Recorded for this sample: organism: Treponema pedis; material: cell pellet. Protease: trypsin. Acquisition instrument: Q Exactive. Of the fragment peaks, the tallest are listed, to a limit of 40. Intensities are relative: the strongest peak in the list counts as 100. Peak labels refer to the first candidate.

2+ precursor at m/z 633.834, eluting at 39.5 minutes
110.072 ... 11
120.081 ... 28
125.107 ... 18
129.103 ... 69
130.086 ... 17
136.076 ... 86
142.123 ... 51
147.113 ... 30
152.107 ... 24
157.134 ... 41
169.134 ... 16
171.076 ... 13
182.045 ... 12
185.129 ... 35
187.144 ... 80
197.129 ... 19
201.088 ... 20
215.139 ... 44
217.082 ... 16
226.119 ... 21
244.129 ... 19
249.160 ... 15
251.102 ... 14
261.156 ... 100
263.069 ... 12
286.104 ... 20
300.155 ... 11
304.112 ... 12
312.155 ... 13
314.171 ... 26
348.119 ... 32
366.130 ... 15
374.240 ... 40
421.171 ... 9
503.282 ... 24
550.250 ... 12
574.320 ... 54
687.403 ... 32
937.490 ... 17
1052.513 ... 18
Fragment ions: 261.156 is y2, 136.076 is immonium Y, 187.144 is a2, 129.103 is y1-H2O, 574.320 is y5, 215.139 is b2, 157.134 is int IA-CO, 374.240 is y3, 185.129 is int IA, 348.119 is int DSY-H2O, 687.403 is y6, 147.113 is y1, 314.171 is int IAE, 503.282 is y4, 201.088 is int AE, 286.104 is int TDS-H2O, 197.129 is b2-H2O, 244.129 is y2-NH3, 937.490 is y8, 130.086 is y1-NH3, 217.082 is int TD, 366.130 is int DSY, 251.102 is int SY, 312.155 is b3-H2O, 304.112 is int TDS
Possible identities:
1. LTDSYIAEINK: high, 99%
Modified residues: none | Theoretical neutral mass: 1265.6503 Da | Share of listed intensity explained: 76% | Protein: Ribosome-recycling factor (frr, S6A1F4) | Protein positions: 163-173 | Precursor neutral mass: 1265.653 Da